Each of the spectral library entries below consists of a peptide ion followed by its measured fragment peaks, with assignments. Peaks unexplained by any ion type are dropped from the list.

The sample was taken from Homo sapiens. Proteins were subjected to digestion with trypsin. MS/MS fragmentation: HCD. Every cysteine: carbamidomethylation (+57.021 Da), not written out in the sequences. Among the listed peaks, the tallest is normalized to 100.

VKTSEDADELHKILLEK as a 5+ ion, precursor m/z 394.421
102.055	32	imm. E
110.072	34	imm. H
129.102	100	y_1-H2O
130.086	29	y_1-NH3
147.113	50	y_1
258.144	22	y_2-H2O
276.153	14	y_2
389.239	22	y_3
440.784	24	y_7++
446.224	11	internal-KTSE
497.327	15	y_8++
502.325	17	y_4
552.843	14	y_9-H2O++
561.847	13	y_9++
562.349	13	y_9++ iso1
615.411	12	y_5
619.363	55	y_10++
654.881	18	y_11++
743.502	19	y_6
880.564	11	y_7
Probability: 99%

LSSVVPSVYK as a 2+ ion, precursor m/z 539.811
129.102	23	y_1-H2O
136.076	27	imm. Y
147.113	8	y_1
173.128	28	a_2
183.113	6	b_2-H2O
201.123	21	b_2
256.129	7	internal-SSV-H2O
266.150	7	internal-VPS-H2O
270.144	14	b_3-H2O
274.139	7	internal-SSV
284.161	9	internal-VPS
310.176	12	y_2
346.701	5	y_6++
369.214	9	b_4-H2O
409.244	6	y_3
447.225	5	internal-PSVY
496.276	6	y_4
575.317	4	y_5-H2O
593.329	100	y_5
692.398	38	y_6
791.459	12	y_7
878.496	41	y_8
965.530	29	y_9
Probability: 99%